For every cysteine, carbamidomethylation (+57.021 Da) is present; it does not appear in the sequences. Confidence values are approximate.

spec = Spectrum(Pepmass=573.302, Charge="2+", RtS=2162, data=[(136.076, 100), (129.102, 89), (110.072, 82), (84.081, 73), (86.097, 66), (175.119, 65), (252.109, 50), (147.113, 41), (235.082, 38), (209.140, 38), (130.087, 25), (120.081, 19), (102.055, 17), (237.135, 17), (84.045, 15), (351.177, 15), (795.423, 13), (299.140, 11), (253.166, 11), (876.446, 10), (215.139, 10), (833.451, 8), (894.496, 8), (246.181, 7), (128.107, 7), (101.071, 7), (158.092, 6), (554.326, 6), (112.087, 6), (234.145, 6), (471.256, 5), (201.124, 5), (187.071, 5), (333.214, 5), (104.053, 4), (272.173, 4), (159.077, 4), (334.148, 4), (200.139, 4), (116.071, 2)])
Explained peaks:
147.113	y_1
246.181	y_2
333.214	y_3
795.423	y_7
894.496	y_8
252.109	b_2
351.177	b_3
129.102	y_1-H2O
130.087	y_1-NH3
235.082	b_2-NH3
334.148	b_3-NH3
84.045	E-H2O immonium
84.081	K-NH3 immonium
102.055	E immonium
110.072	H immonium
120.081	F immonium
Ranking: {"NHVVESFSVK": "99%"}
Modified residues: none; Molecular formula: C51H80N14O16; Calculated monoisotopic mass: 1144.5877 Da; Explained intensity: 55%; Bonds covered: 5 of 9; Neutral mass: 1144.589 Da

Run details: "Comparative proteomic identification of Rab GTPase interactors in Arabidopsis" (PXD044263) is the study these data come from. Species of origin: Arabidopsis thaliana. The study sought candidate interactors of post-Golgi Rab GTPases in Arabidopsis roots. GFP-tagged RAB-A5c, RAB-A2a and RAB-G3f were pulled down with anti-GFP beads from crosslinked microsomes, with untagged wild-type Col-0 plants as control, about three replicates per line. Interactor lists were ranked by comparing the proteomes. Recorded for this sample: strain: Col-0; material: roots; treatment: naphthyl acetic acid; dose: 5 µM; time: 3 days after treatment (17 days growth); medium: 0.3x Murashige and Skoog, 1% sucrose, liquid; extract: anti-GFP co-immunoprecipitation of crosslinked microsomes. Proteins were cut into peptides with trypsin. MS instrument: Q Exactive.